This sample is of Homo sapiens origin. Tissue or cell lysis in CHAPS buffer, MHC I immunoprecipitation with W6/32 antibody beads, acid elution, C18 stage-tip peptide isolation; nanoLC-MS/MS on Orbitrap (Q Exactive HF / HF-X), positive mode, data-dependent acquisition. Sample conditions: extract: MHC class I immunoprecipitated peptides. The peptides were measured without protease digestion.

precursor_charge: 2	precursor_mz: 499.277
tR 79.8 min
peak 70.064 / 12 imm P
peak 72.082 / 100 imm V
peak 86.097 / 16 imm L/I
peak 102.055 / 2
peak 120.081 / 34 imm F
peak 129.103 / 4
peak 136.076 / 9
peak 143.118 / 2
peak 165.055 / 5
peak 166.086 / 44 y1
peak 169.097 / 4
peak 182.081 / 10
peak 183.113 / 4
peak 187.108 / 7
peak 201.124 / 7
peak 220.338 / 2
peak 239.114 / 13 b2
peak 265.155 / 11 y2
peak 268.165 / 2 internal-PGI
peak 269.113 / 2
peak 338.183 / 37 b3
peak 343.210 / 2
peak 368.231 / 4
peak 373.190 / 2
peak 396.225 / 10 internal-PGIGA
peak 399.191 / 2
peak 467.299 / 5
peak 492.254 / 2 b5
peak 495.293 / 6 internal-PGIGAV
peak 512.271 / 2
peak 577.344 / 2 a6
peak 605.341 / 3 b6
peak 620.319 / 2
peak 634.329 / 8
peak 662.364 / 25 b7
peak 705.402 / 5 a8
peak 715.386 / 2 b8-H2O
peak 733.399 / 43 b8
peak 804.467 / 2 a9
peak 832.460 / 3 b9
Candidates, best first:
* THVPGIGAVF | near certain, 99%
Modified residues: none; Theoretical neutral mass: 996.5393 Da; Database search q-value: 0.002; Protein match: Citron Rho-interacting kinase (CIT, O14578); Protein positions: 1624-1633; Taxon: Homo sapiens; Observed mass: 996.539 Da